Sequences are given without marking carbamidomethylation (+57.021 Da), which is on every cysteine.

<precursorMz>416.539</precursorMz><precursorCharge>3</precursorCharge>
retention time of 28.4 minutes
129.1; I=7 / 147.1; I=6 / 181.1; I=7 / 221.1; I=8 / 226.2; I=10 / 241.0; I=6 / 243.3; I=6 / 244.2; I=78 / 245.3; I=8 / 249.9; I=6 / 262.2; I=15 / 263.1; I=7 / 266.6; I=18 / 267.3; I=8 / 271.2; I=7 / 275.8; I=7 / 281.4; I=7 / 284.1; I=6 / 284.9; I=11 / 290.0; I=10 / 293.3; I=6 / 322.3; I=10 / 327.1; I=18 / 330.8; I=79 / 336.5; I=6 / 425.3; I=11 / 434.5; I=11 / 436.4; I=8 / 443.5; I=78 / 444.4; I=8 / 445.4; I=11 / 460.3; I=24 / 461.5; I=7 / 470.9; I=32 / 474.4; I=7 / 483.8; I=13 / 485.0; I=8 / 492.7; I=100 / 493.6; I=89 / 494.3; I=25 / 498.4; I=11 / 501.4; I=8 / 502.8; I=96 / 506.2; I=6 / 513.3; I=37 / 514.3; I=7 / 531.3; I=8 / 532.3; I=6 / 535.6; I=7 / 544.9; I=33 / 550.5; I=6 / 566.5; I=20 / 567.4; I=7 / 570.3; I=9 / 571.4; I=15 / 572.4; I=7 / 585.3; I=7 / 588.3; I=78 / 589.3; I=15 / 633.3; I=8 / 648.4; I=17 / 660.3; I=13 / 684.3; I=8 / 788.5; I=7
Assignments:
- y1-H2O, 129.1
- y1, 147.1
- y2-H2O, 226.2
- a2, 243.3
- y2, 244.2
- y5^2, 266.6
- b2, 271.2
- b5^2, 330.8
- b8-H2O^2, 436.4
- b8^2, 445.4
- y4, 460.3
- y4 isotope, 461.5
- b9^2, 502.8
- b4, 513.3
- b4 isotope, 514.3
- y5, 531.3
- y6-H2O, 570.3
- y6, 588.3
- y6 isotope, 589.3
- b5, 660.3
- b7, 788.5
Matches:
#1 NREIM[+15.9949]GATDPK	very strong, 99%
Monoisotopic mass: 1246.5976 Da
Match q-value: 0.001
Taxon: Bdellovibrio bacteriovorus
Neutral mass: 1246.595 Da
Order taken from the database: N1-R2, E3-I4

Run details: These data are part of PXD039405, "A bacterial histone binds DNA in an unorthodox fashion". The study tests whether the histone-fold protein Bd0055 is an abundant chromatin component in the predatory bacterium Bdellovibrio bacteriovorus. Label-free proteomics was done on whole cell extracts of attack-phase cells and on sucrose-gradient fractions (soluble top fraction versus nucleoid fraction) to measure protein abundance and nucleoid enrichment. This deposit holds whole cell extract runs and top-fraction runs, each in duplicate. Experimental condition: organism: Bdellovibrio bacteriovorus; material: cells; extract: sucrose gradient top fraction (soluble cytosolic proteins); method: LTQ Orbitrap Velos, CID, 120 min stepped gradient. Digested with trypsin. Fragmentation method: CID. Fragment m/z values are accurate only to about 0.5.